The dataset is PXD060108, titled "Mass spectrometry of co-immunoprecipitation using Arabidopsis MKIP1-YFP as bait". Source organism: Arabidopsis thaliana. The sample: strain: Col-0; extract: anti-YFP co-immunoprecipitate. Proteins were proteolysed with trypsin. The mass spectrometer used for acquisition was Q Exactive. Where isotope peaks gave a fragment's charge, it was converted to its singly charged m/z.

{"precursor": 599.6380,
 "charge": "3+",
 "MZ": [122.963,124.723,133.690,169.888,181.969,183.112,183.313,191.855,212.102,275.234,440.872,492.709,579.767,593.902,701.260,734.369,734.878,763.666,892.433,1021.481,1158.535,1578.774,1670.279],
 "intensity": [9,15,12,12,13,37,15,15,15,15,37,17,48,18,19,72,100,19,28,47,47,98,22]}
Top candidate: VTEPLVHESDESVISR
Confidence: 0.90
PTMs: none
Molecular formula: C76H125N21O29
Mass error: -1.7 ppm
Matched intensity: 52%
Backbone bonds with an ion: 4 of 15
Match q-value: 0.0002
Neutral mass: 1795.892 Da
Residues whose order the peaks leave open: V1-E3, P4-V6, S9-R16
Labelled peaks: 1578.774 -> y14-H2O, 734.369 -> y13 2+, 579.767 -> y10 2+, 1158.535 -> y10, 1021.481 -> y9, 183.112 -> b2-H2O, 892.433 -> y8